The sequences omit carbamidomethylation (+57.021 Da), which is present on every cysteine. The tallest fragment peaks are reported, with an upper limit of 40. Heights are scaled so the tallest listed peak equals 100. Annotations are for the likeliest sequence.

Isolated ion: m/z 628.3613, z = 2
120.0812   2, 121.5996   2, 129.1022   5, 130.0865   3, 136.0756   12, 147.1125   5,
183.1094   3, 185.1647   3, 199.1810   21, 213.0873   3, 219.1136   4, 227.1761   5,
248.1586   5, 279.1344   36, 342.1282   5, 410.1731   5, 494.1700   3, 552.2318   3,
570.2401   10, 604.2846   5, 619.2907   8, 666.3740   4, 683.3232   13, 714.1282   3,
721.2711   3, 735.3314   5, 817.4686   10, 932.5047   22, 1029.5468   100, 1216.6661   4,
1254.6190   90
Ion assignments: 129.10 (y(1)-H2O+); 130.09 (y(1)-NH3+); 147.11 (y(1)+); 199.18 (a(2)+); 213.09 (internal PD); 227.18 (b(2)+); 248.16 (y(2)+); 342.13 (internal PDE); 570.24 (internal PDEEV); 683.32 (internal PDEEVL); 817.47 (y(7)+); 932.50 (y(8)+); 1029.55 (y(9)+)
Rank 1: ILPDEEVLVTK
Est. probability: 0.99
PTMs: none
Chemical formula: C57H98N12O19
Cleavages seen: 5 of 10
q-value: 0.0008
Precursor neutral mass: 1254.708 Da
Residues whose order the peaks leave open: E5-V9

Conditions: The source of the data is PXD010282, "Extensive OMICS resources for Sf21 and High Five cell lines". The study's record names Spodoptera frugiperda and Trichoplusia ni. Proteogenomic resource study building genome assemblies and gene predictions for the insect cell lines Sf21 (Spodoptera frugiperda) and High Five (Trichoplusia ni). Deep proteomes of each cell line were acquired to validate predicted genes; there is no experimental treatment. The proteins underwent trypsin digestion. Charge deconvolution was applied to those fragments whose charge was readable.